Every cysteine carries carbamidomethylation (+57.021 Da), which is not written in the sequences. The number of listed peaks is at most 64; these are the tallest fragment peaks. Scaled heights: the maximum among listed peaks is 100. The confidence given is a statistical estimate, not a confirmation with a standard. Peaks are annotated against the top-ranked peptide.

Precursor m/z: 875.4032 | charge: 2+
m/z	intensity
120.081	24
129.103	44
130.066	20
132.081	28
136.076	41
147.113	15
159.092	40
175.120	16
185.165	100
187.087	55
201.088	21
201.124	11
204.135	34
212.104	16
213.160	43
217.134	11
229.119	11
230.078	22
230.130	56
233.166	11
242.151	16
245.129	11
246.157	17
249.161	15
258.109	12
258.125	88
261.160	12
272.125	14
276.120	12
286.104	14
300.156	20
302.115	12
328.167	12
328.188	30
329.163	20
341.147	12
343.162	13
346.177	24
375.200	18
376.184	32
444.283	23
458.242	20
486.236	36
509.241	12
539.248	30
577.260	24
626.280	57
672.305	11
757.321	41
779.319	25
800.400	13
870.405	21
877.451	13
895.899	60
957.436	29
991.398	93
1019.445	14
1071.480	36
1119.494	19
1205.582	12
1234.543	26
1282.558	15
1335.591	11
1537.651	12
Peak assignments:
147.113 y1
204.135 y2
376.184 y4
539.248 y5
626.280 y6
757.321 y7
870.405 y8
957.436 y9
1071.480 y10
1234.543 y11
1335.591 y12
1537.651 y14
213.160 b2
328.188 b3
129.103 y1-H2O
185.165 a2
230.078 internal GDG
136.076 Imm-Y
ID: VLDSTYNSLMSYGDGK (99%)
Formula: C75H116N18O28S
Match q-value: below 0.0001
Observed mass: 1748.792 Da
Residues the ladder does not order: V1-L2, G13-D14

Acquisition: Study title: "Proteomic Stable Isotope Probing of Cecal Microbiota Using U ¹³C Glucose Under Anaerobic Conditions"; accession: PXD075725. Experimental condition: organism: mouse cecal microbiota; treatment: 100% U-13C glucose labelling; medium: deoxygenated M9 medium with 0.3 g/L sodium thioglycolate; setting: anaerobic incubation. Digestion was done with trypsin. Peptides were fragmented with HCD and the spectra were recorded on Orbitrap Fusion Lumos.